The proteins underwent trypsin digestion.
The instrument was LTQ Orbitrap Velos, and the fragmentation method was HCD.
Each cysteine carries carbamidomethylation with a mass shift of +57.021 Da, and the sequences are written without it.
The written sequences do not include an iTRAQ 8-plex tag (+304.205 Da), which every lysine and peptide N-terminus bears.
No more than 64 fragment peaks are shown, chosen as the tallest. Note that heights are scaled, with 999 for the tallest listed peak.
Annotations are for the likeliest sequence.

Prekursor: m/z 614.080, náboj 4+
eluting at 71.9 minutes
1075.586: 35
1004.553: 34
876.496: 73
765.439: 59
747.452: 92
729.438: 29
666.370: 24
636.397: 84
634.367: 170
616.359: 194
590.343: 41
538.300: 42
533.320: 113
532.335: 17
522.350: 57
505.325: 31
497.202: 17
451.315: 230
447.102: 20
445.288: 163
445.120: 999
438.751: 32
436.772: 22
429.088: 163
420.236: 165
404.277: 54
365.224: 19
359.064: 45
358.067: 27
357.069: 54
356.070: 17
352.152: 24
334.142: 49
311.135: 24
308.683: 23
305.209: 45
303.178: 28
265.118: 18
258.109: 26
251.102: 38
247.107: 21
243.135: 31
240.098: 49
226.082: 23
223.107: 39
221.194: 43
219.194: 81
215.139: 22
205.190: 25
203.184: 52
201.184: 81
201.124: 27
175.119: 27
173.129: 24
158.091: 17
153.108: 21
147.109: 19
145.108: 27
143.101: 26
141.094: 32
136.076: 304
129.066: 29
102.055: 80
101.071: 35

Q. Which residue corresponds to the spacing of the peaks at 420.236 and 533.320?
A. The match is leucine or isoleucine (L/I): gap 113.084, residue mass 113.084.

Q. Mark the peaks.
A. 451.32 = y1; 522.35 = y2; 636.40 = y3; 765.44 = y4; 420.24 = b1; 533.32 = b2; 634.37 = b3; 747.45 = b4; 876.50 = b5; 1004.55 = b6; 1075.59 = b7; 616.36 = b3-18; 729.44 = b4-18; 505.33 = a2; 334.14 = SYT-18 internal; 352.15 = SYT internal; 101.07 = Imm-Q; 102.06 = Imm-E; 136.08 = Imm-Y; 305.21 = whole tag

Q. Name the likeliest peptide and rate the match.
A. DLTLEQAYSYTVENAK [near certain, 99%]

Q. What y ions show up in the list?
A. y1, y2, y3 and y4.

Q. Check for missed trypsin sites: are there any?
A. Zero.

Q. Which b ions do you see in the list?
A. b1, b2, b3, b4, b5, b6 and b7.